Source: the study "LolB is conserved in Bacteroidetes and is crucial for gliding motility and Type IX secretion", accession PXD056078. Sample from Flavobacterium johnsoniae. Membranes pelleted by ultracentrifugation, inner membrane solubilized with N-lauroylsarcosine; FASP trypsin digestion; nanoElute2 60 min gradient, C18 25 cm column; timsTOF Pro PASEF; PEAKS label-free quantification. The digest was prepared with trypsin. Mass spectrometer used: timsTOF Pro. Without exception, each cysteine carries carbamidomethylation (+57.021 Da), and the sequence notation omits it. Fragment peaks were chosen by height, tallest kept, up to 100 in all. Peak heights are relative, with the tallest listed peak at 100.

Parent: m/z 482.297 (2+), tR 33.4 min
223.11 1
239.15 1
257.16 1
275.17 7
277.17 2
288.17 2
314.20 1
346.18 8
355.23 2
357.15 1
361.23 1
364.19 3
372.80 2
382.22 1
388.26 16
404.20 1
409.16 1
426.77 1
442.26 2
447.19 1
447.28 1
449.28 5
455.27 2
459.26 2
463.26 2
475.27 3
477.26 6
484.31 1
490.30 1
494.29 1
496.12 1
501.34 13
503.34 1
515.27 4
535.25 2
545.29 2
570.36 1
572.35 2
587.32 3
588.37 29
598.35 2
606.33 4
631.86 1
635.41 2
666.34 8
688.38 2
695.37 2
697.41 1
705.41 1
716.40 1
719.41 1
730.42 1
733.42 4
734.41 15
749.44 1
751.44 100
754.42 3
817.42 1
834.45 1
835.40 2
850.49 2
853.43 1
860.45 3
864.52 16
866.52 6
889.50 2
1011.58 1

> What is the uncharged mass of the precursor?
Evaluating 2 × (m/z − 1.00728) gives 962.579 Da.

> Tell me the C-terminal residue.
Lysine [K].

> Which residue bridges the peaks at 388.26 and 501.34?
The match is leucine or isoleucine (L/I): gap 113.08, residue mass 113.08.

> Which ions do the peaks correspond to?
y2 +QK = 275.17, y3 +L = 388.26, y4 +I = 501.34, y5 +S = 588.37, y6 +Y = 751.44, y7 +I = 864.52, b4 = 463.26, y4-NH3 = 484.31, y5-H2O = 570.36, y6-H2O = 733.42, y6-NH3 = 734.41, int ILQ = 355.23

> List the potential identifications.
VIYSILQK 0.99